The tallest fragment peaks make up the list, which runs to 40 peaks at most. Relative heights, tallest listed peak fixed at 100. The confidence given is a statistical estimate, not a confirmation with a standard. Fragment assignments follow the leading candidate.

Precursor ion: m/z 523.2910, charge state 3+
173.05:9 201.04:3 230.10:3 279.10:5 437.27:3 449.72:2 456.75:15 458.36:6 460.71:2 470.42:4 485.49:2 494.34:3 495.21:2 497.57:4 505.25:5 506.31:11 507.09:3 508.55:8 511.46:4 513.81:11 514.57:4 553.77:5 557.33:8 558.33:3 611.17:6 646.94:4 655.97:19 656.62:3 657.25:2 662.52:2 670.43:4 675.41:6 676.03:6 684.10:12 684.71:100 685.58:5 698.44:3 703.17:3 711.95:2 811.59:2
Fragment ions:
| m/z | ion |
|---|---|
| 557.33 | y5 |
| 670.43 | y6 +L |
| 684.71 | y11++ |
| 201.04 | b2 +SI |
| 657.25 | b5 +FDH[Carbamidomethyl] |
| 449.72 | b7++ +IK |
| 506.31 | b8++ +L |
| 173.05 | a2 |
| 456.75 | y8++ or y11+++ |
| 558.33 | y5 isotope |
Putative IDs:
#1 SIFDH[Carbamidomethyl]IKLPQANK, probability 0.60
#2 [Carbamidomethyl]-SIFDHIKLPQANK, probability 0.25
Protein match: Bcl-2-associated transcription factor 1 (Bclaf1, Q8K019); Protein positions: 585-597; Taxon: Mus musculus; Precursor neutral mass: 1566.851 Da

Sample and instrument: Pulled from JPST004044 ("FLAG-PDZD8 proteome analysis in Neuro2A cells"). The sample originates from Mus musculus. Sample details: strain: Neuro2A; material: cells; extract: FLAG immunoprecipitate. Proteins were cut into peptides with trypsin. Measured on LTQ Orbitrap. MS2 resolution: low (0.5 m/z tolerance).